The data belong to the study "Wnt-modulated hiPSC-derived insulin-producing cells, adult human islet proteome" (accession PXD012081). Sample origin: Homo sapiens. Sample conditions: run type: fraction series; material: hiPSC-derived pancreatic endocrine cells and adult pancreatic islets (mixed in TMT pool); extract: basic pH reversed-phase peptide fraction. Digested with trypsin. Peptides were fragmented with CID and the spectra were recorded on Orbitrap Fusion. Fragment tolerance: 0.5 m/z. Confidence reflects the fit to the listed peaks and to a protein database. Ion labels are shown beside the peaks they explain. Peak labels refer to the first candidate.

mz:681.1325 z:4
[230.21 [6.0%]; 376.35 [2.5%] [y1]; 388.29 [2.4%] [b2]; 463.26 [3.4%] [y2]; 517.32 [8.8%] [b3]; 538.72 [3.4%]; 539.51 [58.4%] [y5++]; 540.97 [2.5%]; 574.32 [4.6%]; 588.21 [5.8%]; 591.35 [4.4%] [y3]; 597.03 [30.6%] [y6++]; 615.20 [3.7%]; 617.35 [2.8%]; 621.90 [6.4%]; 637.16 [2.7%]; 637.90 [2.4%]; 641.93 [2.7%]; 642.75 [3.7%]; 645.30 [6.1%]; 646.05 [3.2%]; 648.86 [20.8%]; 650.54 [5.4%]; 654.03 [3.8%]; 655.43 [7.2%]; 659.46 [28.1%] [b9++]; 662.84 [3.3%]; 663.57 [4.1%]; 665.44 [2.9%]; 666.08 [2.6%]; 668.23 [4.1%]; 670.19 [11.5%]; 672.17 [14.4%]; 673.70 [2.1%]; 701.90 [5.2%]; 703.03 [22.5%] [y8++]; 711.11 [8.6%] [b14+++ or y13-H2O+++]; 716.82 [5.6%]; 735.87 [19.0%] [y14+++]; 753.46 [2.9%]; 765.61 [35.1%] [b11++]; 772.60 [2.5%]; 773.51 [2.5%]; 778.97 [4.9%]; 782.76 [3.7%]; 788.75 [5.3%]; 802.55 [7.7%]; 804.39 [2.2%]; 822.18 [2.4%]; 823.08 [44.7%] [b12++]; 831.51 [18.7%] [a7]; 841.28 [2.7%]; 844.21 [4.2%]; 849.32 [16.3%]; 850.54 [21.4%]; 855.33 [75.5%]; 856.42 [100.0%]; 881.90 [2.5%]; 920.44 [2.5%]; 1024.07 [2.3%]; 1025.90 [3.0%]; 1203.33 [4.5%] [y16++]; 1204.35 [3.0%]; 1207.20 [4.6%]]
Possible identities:
1. [TMT6plex]-SAEGPSTTK[TMT6plex]PDDK[TMT6plex]EQSK[TMT6plex]	very strong, 99%
PTMs: a TMT 6/10/11-plex tag on the N-terminus, a TMT 6/10/11-plex tag on K9, a TMT 6/10/11-plex tag on K13 and a TMT 6/10/11-plex tag on K17
Elemental formula: C105[13C]16H201N25[15N]4O40
Theoretical neutral mass: 2720.5004 Da
Bonds covered: 9 of 16
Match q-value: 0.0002
Source protein: Microtubule-associated protein 6 (MAP6, Q96JE9)
Residues: 412-428
Neutral mass: 2720.501 Da
Residues the ladder does not order: G4-K9, P10-D11, K13-E14